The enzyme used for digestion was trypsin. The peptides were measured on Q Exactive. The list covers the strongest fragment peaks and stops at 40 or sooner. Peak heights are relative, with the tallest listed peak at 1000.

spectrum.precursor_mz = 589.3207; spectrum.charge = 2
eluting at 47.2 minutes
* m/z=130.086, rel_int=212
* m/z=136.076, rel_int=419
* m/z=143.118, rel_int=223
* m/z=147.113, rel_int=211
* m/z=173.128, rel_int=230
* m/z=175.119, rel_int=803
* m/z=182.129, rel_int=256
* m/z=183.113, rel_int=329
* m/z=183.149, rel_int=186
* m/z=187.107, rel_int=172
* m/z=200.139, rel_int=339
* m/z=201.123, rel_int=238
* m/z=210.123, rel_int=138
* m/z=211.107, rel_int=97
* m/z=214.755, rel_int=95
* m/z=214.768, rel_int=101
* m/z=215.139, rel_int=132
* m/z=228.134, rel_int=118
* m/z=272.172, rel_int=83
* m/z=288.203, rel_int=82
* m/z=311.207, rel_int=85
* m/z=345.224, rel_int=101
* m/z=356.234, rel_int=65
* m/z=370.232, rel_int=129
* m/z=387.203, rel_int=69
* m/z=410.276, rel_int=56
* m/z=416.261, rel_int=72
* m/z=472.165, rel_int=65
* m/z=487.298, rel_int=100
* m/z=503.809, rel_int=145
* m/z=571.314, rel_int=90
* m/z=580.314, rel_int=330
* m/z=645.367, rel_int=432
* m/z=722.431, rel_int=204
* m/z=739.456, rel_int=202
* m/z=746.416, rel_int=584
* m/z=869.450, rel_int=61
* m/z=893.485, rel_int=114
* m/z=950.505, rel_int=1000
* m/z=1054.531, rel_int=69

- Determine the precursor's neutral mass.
  The expression (m/z − 1.00728) × 2 evaluates to 1176.627 Da.

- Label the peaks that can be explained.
  950.505 -> y10; 175.119 -> y1; 746.416 -> y8; 645.367 -> y7; 200.139 -> a2; 580.314 -> precursor-18(2+); 210.123 -> b2-18; 228.134 -> b2; 893.485 -> y9; 345.224 -> y3; 487.298 -> y5; 211.107 -> b2-17; 571.314 -> y6-17; 288.203 -> y2; 416.261 -> y4

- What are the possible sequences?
  QVGFTGTAAGLR
Probability: 0.99
Alternatives: nothing close

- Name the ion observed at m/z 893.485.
  The ion observed at m/z 893.485 is y9. It represents the last 9 residues (FTGTAAGLR), charge 1+.

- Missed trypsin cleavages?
  No.